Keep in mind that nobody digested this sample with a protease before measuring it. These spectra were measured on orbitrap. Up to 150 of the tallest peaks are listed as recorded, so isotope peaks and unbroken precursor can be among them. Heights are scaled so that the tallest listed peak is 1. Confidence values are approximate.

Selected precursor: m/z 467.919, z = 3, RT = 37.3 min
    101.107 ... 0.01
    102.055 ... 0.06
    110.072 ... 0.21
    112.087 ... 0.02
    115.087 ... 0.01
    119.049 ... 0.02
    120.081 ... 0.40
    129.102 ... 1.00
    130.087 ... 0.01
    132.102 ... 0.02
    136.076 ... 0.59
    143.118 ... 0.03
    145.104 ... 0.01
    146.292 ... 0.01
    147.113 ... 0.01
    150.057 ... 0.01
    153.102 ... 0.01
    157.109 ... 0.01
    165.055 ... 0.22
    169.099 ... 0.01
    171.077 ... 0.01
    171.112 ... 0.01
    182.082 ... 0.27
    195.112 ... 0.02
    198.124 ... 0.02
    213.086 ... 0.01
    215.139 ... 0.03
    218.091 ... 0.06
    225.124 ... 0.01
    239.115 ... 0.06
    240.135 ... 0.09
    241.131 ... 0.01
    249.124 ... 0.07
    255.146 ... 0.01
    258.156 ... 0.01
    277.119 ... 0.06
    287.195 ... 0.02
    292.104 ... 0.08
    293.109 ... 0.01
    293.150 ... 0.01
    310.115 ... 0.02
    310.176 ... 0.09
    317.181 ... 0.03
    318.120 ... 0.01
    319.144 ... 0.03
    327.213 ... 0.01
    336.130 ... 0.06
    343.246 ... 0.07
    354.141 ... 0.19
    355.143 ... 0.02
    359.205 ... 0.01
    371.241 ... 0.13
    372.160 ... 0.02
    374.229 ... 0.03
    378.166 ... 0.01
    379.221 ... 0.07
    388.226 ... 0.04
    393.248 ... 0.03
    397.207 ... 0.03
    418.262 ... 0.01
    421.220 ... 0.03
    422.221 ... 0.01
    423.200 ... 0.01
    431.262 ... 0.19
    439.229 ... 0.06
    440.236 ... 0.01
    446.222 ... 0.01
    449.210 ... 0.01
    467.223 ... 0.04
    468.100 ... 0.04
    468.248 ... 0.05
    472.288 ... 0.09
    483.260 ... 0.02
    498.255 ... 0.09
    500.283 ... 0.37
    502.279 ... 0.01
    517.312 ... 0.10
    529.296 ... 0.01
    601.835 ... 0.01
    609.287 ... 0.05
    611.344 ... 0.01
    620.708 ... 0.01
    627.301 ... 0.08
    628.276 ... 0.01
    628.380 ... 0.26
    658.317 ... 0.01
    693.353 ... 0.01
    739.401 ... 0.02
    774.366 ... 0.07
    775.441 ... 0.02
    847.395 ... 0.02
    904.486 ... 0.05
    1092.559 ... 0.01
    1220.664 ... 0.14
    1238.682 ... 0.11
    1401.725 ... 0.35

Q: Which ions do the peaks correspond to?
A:
182.082	y1
310.176	y2
397.207	y3
498.255	y4
627.301	y5
774.366	y6
500.283	b4
628.380	b5
775.441	b6
388.226	b6++
904.486	b7
1092.559	b9
1220.664	b10
293.150	y2-NH3
609.287	y5-H2O
611.344	b5-NH3
379.221	b6-H2O++
601.835	b10-H2O++
472.288	a4
249.124	FE-CO internal
277.119	FE internal
317.181	TSK internal
378.166	FET internal
446.222	ETSK internal
101.107	immonium K
102.055	immonium E
120.081	immonium F
136.076	immonium Y

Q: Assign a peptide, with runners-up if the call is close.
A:
- ISLWKFETSKY | 99%

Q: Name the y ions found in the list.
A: y1, y2, y3, y4, y5 and y6.

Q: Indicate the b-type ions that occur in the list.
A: b4, b5, b6, b7, b9 and b10.

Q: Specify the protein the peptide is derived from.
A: Elongation factor 1-alpha 1 (EEF1A1, P68104), residues 75 to 85; the same sequence is also encoded elsewhere (other genes: 1).